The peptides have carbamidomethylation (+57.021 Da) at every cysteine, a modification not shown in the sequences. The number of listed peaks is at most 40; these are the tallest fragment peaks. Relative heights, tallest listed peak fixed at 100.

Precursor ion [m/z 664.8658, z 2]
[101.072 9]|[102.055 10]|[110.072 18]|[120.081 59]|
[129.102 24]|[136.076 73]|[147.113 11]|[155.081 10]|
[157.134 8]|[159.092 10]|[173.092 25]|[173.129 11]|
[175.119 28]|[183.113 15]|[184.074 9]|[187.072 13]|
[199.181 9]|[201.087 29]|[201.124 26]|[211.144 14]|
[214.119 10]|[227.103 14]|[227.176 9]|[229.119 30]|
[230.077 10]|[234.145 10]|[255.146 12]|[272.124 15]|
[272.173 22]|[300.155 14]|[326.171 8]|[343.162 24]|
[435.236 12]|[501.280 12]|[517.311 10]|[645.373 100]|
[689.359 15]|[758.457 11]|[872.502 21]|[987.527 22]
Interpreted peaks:
136.076  Y immonium
175.119  y1
201.124  a2
211.144  int. LP
229.119  b2
230.077  int. DN
255.146  y2-17
272.173  y2
343.162  int. IDN
435.236  y3
645.373  y5
758.457  y6
872.502  y7
987.527  y8
First choice: LDIDNLPIYPR
Reliability: confident
Mods: none | Mass error: +2.6 ppm | Backbone bonds with an ion: 8 of 10 | Stretches of unproven order: L1-D2, P7-I8

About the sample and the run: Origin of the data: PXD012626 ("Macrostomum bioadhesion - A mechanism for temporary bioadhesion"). Taxonomy: Macrostomum lignano. Recorded for this sample: strain: DV1; material: tail tissue; extract: deglycosylated. The proteins had been digested by trypsin. Run on Q Exactive, fragmented with HCD.